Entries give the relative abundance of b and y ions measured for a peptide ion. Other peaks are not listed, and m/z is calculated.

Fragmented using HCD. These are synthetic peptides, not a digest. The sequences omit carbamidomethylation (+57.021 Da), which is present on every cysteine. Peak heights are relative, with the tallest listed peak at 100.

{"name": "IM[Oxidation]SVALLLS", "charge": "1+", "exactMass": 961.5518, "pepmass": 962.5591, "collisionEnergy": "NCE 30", "mz": [261.1267, 348.1588, 447.2272, 518.2643, 631.3484, 744.4324], "abundance": [73, 38, 27, 72, 100, 41], "label": ["b_2", "b_3", "b_4", "b_5", "b_6", "b_7"]}

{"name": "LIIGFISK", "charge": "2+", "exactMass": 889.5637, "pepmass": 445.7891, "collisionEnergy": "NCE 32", "mz": [147.1128, 227.1754, 234.1448, 347.2289, 494.2973, 551.3188, 664.4028, 777.4869], "abundance": [6, 33, 43, 20, 9, 42, 100, 12], "label": ["y_1", "b_2", "y_2", "y_3", "y_4", "y_5", "y_6", "y_7"]}

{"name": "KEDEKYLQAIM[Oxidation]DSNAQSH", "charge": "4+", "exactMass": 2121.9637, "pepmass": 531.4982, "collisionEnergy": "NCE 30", "mz": [156.0768, 186.0873, 221.6059, 243.1088, 258.1448, 278.6273, 322.1433, 345.5099, 369.1890, 371.1674, 373.1718, 397.1900, 406.8837, 442.2045, 453.1745, 453.7320, 455.8955, 494.2378, 502.2144, 517.7613, 553.2798, 556.2474, 561.2628, 584.9418, 609.8219, 630.3093, 643.2794, 683.3396, 740.8530, 758.3064, 784.3691, 793.3727, 841.3905, 906.4567, 1034.5153, 1105.5524, 1218.6365], "abundance": [100, 4, 5, 66, 3, 4, 2, 4, 5, 25, 14, 6, 5, 76, 3, 11, 15, 6, 10, 18, 90, 87, 3, 8, 78, 13, 10, 25, 43, 14, 6, 5, 4, 8, 4, 6, 3], "label": ["y_1", "y_3^2", "y_4^2", "y_2", "b_2", "y_5^2", "y_6^2", "b_8^3", "b_9^3", "y_3", "b_3", "b_6^2", "b_10^3", "y_4", "y_8^2", "b_7^2", "b_11^3", "b_12^3", "b_4", "b_8^2", "b_9^2", "y_5", "b_14^3", "b_15^3", "b_10^2", "b_5", "y_6", "b_11^2", "b_12^2", "y_7", "b_13^2", "b_6", "b_14^2", "b_7", "b_8", "b_9", "b_10"]}

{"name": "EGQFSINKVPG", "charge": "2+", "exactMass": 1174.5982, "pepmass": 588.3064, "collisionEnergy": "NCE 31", "mz": [173.0921, 272.1605, 315.1299, 462.1983, 549.2303, 662.3144, 776.3574, 904.4523, 1003.5208], "abundance": [100, 2, 6, 1, 2, 1, 2, 6, 30], "label": ["y_2", "y_3", "b_3", "b_4", "b_5", "b_6", "b_7", "b_8", "b_9"]}

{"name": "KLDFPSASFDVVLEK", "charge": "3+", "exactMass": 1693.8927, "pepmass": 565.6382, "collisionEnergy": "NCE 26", "mz": [147.1128, 276.1554, 294.1918, 301.1708, 344.6869, 357.2133, 380.2054, 389.2395, 423.7214, 425.2395, 468.7555, 488.3079, 497.2556, 504.2816, 554.7691, 587.3763, 596.3164, 601.3344, 604.3033, 669.8506, 688.3665, 702.4033, 759.4036, 846.4356, 849.4716, 936.5037, 993.5040, 1007.5408, 1094.5729, 1108.5310, 1207.5994, 1306.6677], "abundance": [8, 11, 2, 3, 4, 8, 1, 22, 8, 18, 7, 31, 1, 35, 3, 31, 5, 3, 3, 1, 23, 100, 45, 30, 46, 40, 2, 9, 4, 10, 4, 1], "label": ["y_1", "y_2", "y_5^2", "b_5^2", "b_6^2", "b_3", "b_7^2", "y_3", "b_8^2", "y_7^2", "y_8^2", "y_4", "b_9^2", "b_4", "b_10^2", "y_5", "y_11^2", "b_5", "b_11^2", "y_12^2", "b_6", "y_6", "b_7", "b_8", "y_7", "y_8", "b_9", "y_9", "y_10", "b_10", "b_11", "b_12"]}